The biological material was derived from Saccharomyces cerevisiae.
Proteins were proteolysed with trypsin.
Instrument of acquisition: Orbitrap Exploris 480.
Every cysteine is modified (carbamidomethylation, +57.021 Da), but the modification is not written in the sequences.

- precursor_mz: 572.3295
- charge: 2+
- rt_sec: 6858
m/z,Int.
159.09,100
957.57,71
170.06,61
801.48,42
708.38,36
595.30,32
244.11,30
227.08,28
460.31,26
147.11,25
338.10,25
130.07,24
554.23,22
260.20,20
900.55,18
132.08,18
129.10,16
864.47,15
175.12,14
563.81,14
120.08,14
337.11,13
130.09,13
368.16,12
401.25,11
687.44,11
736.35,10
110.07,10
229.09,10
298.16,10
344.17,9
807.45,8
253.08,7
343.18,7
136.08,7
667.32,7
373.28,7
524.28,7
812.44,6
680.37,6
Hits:
  WGVNNISLLK, 99%
Mods: none
Elemental formula: C53H86N14O14
Calculated monoisotopic mass: 1142.6448 Da
Precursor error: -0.3 ppm
Bonds covered: 8 of 9
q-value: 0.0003
Protein match: Pentamidine resistance factor, mitochondrial (PNT1, P38969)
Protein's organism: Saccharomyces cerevisiae
Precursor neutral mass: 1142.644 Da
Marked peaks: 129.10 = y1-H2O, 130.09 = y1-NH3, 147.11 = y1, 159.09 = imm W, 229.09 = int(NN), 244.11 = b2, 260.20 = y2, 343.18 = b3, 373.28 = y3, 401.25 = y7^2+, 460.31 = y4, 554.23 = b5-NH3, 563.81 = precursor-NH3^2+, 667.32 = b6-NH3, 687.44 = y6, 801.48 = y7, 900.55 = y8, 957.57 = y9